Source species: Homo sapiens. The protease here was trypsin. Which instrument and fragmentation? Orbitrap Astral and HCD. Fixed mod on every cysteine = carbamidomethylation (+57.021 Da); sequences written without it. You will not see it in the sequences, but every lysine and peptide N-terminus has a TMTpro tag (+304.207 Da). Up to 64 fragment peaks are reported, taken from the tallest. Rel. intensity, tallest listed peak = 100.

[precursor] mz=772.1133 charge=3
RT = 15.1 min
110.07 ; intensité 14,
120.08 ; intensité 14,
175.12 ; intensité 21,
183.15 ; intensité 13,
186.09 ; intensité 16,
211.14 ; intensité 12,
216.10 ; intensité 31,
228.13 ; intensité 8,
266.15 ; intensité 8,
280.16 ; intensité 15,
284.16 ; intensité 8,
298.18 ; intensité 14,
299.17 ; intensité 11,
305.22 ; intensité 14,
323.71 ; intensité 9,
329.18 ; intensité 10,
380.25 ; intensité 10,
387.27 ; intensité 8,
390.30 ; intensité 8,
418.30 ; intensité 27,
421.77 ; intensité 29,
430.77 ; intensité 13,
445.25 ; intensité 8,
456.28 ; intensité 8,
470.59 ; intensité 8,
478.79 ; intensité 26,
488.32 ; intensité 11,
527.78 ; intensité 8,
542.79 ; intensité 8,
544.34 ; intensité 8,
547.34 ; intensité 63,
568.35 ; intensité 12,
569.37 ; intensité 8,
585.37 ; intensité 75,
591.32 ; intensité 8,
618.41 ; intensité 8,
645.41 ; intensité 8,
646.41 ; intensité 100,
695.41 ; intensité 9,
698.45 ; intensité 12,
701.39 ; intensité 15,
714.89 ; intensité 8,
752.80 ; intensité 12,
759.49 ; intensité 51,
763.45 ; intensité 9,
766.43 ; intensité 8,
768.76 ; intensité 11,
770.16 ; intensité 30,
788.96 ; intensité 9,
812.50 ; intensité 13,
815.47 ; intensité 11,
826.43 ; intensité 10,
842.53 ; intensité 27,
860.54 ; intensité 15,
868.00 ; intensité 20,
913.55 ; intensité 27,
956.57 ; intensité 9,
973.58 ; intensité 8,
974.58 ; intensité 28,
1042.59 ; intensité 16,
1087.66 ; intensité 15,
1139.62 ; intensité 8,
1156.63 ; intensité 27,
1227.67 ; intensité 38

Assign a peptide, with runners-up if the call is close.
LEVLTNLANETNIPTVLR
Estimated confidence: firm, 99%
Other candidates: none close

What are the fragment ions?
646.41 b3; 585.37 y5; 547.34 b2; 759.49 b4; 1227.67 y11; 216.10 TN internal; 974.58 b6; 913.55 y8; 418.30 b1; 842.53 b5-H2O; 1156.63 y10; 175.12 y1; 186.09 AN internal; 1042.59 y9; 860.54 b5; 1087.66 b7; 280.16 PTV-H2O internal; 298.18 PTV internal; 183.15 IP-CO internal; 812.50 y7; 568.35 y5-NH3; 698.45 y6; 211.14 IP internal; 488.32 y4; 299.17 NLA internal; 329.18 LTN internal; 956.57 b6-H2O; 228.13 NL internal; 766.43 prec-NH3³⁺; 387.27 y3; 618.41 a3; 390.30 a1

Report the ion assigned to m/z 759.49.
The signal at m/z 759.49 corresponds to b4, namely the first 4 residues (LEVL), charge 1+.

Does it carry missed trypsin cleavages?
No.

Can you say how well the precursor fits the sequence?
Error in ppm: -2.1 (calculated m/z 772.1149).

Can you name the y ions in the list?
y1, y3, y4, y5, y6, y7, y8, y9, y10 and y11.